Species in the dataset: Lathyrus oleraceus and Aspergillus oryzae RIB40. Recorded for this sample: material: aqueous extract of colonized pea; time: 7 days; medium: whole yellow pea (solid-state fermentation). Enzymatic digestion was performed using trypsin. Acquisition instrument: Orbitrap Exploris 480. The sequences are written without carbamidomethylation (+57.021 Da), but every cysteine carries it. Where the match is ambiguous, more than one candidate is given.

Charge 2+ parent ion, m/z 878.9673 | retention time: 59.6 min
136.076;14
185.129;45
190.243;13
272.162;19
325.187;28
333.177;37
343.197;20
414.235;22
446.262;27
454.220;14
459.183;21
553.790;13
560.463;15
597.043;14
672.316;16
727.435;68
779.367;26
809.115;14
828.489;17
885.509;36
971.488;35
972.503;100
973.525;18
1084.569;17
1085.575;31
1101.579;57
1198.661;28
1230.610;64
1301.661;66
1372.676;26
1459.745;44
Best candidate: LAISAAEESGTPLALADK, 99%
PTMs: none
Precursor mass error: -3.1 ppm
Bond coverage: 11 of 17
Organism: Aspergillus oryzae
Precursor neutral mass: 1755.920 Da
Residues whose order the peaks leave open: L1-A2, E8-S9, P12-A14, A16-K18
Labelled peaks: 727.435 y7, 1301.661 y13, 1230.610 y12, 1101.579 y11, 185.129 b2, 1459.745 y15, 333.177 y3, 885.509 y9, 446.262 y4, 1372.676 y14, 343.197 int(AISA), 272.162 int(AIS), 1084.569 y11-NH3, 828.489 y8